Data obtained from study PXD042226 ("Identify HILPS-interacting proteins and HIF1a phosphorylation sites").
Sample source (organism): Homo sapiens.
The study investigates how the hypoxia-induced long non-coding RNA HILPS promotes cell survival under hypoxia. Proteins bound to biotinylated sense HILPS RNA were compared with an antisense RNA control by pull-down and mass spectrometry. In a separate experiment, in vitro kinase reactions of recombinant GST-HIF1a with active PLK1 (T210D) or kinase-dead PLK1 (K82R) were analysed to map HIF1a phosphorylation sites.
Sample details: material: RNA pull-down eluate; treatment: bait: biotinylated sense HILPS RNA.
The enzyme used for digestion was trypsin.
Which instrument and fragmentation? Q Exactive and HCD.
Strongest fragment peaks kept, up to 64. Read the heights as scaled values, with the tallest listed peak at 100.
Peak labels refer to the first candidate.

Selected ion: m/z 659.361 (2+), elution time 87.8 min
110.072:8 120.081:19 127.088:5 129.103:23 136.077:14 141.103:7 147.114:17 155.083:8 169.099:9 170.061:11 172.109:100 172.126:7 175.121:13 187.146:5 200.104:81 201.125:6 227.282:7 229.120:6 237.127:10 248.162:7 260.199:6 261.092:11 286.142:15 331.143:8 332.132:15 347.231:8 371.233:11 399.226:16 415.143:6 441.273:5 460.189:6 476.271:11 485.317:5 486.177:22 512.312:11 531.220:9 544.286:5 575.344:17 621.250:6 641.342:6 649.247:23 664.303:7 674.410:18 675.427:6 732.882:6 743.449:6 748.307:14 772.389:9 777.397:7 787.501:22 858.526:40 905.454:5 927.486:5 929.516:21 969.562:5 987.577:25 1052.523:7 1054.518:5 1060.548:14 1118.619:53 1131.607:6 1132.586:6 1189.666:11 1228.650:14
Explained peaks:
129.103	y1-18
147.114	y1
172.109	a2
200.104	b2
201.125	int. VT
229.120	int. VE
248.162	y2
261.092	int. ME
331.143	b3
347.231	y3
441.273	int. LVVE
460.189	b4
476.271	y4
531.220	b5
575.344	y5
674.410	y6
787.501	y7
858.526	y8
969.562	y9-18
987.577	y9
1118.619	y10
1189.666	y11
Peptide call: (cam)-AAMEALVVEVTK [80%]; or anything else [20%]